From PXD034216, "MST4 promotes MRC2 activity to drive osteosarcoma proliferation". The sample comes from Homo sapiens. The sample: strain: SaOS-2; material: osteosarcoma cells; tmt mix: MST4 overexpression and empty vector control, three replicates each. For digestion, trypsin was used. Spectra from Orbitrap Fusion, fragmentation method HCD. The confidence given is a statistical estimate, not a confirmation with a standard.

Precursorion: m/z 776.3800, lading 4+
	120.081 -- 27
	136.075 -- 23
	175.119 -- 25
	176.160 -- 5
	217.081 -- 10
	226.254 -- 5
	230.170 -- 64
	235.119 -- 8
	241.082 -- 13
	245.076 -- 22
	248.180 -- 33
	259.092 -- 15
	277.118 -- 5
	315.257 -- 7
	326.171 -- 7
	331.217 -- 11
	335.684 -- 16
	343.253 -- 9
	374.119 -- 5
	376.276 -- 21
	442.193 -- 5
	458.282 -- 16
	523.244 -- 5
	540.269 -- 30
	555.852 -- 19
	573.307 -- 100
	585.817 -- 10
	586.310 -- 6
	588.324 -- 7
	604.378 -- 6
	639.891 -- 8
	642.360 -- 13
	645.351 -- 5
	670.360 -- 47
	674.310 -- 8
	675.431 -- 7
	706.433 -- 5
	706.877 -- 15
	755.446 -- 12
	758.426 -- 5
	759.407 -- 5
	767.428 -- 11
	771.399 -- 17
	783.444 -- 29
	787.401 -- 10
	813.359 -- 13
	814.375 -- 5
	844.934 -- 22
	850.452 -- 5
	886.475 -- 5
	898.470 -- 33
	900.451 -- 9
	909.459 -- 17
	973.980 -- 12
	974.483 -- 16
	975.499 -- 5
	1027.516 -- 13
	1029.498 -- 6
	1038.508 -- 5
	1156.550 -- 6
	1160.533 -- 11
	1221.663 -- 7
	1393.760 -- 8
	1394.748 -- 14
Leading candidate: [TMT6plex]-IDDPIDEEEEFEELK[TMT6plex]GSEPHMR
ID confidence: secure, 99%
Not ruled out: none
Calculated mass: 3101.4905 Da | Intensity explained: 73% | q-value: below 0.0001 | Organism: Homo sapiens | Order not shown by the fragments: G16-E18, P19-M21
Identified fragments:
ion	m/z
imm. F	120.081
y1	175.119
int. SE	217.081
intact tag	230.170
int. PH	235.119
int. EE-H2O	241.082
int. DE	245.076
int. EE	259.092
int. EF	277.118
a1	315.257
int. DPI	326.171
b1	343.253
int. DEE	374.119
b2	458.282
y4-NH3	523.244
y4	540.269
b3	573.307
y8++	585.817
y9++	642.360
b4	670.360
y10++	706.877
a5	755.446
y11++	771.399
b5	783.444
y7	813.359
y12++	844.934
b6	898.470
y13-H2O++	900.451
y13++	909.459
y14++	973.980
y14++ 13C	974.483
b7	1027.516
y15-H2O++	1029.498
y15++	1038.508
b8	1156.550
y17++	1160.533
y10-H2O	1394.748